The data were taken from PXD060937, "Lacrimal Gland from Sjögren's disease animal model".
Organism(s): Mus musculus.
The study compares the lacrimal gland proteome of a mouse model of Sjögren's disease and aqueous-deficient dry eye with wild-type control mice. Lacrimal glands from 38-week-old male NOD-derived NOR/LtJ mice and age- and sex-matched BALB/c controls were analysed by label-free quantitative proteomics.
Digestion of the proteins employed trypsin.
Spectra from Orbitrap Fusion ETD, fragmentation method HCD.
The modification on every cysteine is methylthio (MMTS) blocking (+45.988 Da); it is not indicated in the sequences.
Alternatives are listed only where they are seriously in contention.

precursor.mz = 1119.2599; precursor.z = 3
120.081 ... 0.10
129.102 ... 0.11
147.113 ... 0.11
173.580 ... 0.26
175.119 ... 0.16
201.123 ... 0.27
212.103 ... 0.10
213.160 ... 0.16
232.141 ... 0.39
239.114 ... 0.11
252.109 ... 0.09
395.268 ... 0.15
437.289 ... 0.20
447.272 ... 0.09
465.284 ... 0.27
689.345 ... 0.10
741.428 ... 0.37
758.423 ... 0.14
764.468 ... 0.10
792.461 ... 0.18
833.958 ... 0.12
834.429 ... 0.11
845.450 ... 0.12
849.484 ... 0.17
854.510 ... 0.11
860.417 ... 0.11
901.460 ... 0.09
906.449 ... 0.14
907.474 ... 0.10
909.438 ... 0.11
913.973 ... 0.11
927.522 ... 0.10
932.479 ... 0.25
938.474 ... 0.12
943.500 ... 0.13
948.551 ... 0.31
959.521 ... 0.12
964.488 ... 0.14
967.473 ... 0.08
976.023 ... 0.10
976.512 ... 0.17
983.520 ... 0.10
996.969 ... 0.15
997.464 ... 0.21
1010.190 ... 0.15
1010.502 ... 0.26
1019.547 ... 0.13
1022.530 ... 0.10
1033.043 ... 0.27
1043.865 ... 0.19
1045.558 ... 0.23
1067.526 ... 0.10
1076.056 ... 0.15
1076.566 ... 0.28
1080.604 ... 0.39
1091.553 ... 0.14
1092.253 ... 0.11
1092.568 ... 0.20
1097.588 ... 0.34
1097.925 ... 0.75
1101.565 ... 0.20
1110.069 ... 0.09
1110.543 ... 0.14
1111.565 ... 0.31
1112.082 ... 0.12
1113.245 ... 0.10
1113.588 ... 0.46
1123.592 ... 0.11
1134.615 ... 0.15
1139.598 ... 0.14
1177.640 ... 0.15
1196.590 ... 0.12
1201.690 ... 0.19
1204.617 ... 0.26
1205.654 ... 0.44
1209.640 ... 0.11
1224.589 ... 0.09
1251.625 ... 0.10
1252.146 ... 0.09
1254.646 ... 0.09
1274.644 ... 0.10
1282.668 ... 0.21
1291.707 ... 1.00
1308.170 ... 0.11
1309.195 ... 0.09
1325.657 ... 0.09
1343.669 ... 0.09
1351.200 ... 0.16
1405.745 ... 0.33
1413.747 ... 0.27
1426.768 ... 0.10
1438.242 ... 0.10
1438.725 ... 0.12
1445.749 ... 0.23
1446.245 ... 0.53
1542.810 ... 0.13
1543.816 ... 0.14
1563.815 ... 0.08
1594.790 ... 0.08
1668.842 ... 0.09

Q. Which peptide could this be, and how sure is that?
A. VLLSLEHGVWAPNLHFHNPNPEIPALLDGR
Estimated probability: 99%
Also possible: none

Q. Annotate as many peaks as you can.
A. 120.081 imm F | 175.119 y1 | 201.123 int(LS) | 212.103 int(PN) | 213.160 b2 | 232.141 y2 | 252.109 int(HN) | 395.268 b4-H2O | 741.428 y7 | 764.468 a7 | 792.461 b7 | 833.958 b15^2 | 845.450 y15^2 | 849.484 b8 | 854.510 y8 | 907.474 b16^2 | 913.973 y16^2 | 948.551 b9 | 976.023 b17^2 | 1033.043 b18^2 | 1067.526 y19-NH3^2 | 1076.056 y19^2 | 1076.566 y19^2 isotope | 1080.604 y10 | 1111.565 y20^2 | 1113.245 precursor-H2O^3 | 1113.588 precursor-NH3^3 | 1134.615 b10 | 1177.640 y11-NH3 | 1204.617 y21^2 | 1205.654 b11 | 1251.625 b22^2 | 1282.668 y23^2 | 1291.707 y12 | 1308.170 b23^2 | 1351.200 y24^2 | 1405.745 y13 | 1542.810 y14 | 1543.816 y14 isotope | 1563.815 y28-NH3^2

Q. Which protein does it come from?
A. Fatty acid synthase (Fasn, P19096), residues 344 to 373.

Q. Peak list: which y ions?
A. y1, y2, y7, y8, y10, y12, y13, y14, y15, y16, y19, y20, y21, y23 and y24.

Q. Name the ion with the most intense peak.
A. That peak, m/z 1291.707, is y12: the last 12 residues (PNPEIPALLDGR), charge 1+.

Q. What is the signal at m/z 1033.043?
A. The peak at m/z 1033.043 is the ion b18^2, which here means the first 18 residues (VLLSLEHGVWAPNLHFHN), charge 2+.